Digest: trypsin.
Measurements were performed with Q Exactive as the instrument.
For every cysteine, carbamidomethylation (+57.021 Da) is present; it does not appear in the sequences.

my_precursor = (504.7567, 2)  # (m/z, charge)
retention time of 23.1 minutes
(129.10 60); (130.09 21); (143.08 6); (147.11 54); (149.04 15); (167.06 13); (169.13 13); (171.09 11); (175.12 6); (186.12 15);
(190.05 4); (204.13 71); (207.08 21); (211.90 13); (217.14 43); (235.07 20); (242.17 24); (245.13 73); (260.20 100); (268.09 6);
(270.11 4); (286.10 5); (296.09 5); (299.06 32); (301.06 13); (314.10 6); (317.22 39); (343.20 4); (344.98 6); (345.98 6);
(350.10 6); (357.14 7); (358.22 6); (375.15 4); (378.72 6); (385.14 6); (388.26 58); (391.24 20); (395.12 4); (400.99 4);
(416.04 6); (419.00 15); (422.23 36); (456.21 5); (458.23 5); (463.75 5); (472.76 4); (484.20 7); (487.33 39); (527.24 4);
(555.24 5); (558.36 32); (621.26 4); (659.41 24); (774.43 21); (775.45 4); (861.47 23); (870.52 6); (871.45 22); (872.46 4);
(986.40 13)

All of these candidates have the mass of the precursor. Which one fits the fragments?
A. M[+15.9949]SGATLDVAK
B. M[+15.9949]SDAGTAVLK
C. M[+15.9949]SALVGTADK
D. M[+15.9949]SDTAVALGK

It is D, M[+15.9949]SDTAVALGK.

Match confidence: 99%
Explained peaks: {"204.13": "y2", "129.10": "y1-18", "388.26": "y4", "147.11": "y1", "317.22": "y3", "487.33": "y5", "422.23": "y9-18(2+)", "558.36": "y6", "659.41": "y7", "861.47": "y9", "130.09": "y1-17", "774.43": "y8", "207.08": "a2", "235.07": "b2", "186.12": "y2-18", "378.72": "y8-18(2+)", "350.10": "b3", "286.10": "b3-64", "472.76": "precursor-64(2+)", "621.26": "b6", "343.20": "TAVA internal", "375.15": "SDTA internal"}